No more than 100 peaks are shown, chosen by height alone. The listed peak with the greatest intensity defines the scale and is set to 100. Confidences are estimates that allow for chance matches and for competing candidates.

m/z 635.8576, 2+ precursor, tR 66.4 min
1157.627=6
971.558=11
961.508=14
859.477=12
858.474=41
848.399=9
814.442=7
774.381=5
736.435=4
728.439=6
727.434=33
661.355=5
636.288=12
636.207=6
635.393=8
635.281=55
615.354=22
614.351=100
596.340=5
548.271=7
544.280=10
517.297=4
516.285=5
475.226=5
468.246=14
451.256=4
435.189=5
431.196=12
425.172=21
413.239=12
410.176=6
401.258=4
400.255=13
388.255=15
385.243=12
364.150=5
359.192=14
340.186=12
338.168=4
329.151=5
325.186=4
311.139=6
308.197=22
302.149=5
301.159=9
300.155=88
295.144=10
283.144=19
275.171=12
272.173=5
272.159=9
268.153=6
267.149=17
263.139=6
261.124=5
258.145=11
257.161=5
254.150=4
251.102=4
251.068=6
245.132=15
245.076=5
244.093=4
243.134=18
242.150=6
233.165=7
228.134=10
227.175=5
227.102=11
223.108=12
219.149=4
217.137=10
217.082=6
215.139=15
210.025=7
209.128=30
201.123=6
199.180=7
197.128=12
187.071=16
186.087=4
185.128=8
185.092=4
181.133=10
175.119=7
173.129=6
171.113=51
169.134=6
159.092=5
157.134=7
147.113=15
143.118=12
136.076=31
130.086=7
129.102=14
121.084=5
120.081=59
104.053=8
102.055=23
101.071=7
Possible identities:
- LGEIMIPELQK | 0.99
Molecular formula: C57H99N13O17S; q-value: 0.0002; Protein: Ornithine aminotransferase (PLOB_00032001, A0ABN8NYW0); Species: Porites lobata; Precursor neutral mass: 1269.701 Da; Stretches of unproven order: none
Assignments:
| m/z | ion |
|---|---|
| 614.351 | y5 |
| 300.155 | b3 |
| 171.113 | b2 |
| 858.474 | y7 |
| 727.434 | y6 |
| 102.055 | immonium E |
| 615.354 | y5 iso1 |
| 388.255 | y3 |
| 147.113 | y1 |
| 468.246 | internal PELQ |
| 129.102 | y1-H2O |
| 385.243 | a4 |
| 431.196 | internal GEIM |
| 340.186 | internal IPE |
| 143.118 | a2 |
| 413.239 | b4 |
| 859.477 | y7 iso1 |
| 275.171 | y2 |
| 258.145 | y2-NH3 |
| 971.558 | y8 |
| 544.280 | b5 |
| 301.159 | b3 iso1 |
| 272.159 | a3 |
| 104.053 | immonium M |
| 101.071 | immonium Q |
| 130.086 | y1-NH3 |
| 1157.627 | y10 |
| 728.439 | y6 iso1 |
| 596.340 | y5-H2O |
| 257.161 | y2-H2O |
| 516.285 | a5 |
| 517.297 | y4 |

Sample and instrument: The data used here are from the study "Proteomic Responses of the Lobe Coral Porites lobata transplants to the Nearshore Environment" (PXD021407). Source species: Porites lobata. Experimental condition: material: coral fragment; extract: host S9 post-mitochondrial protein fraction, tryptic digest. Protein cleavage by trypsin. The peptide ions were fragmented by HCD; the mass spectrometer was Q Exactive.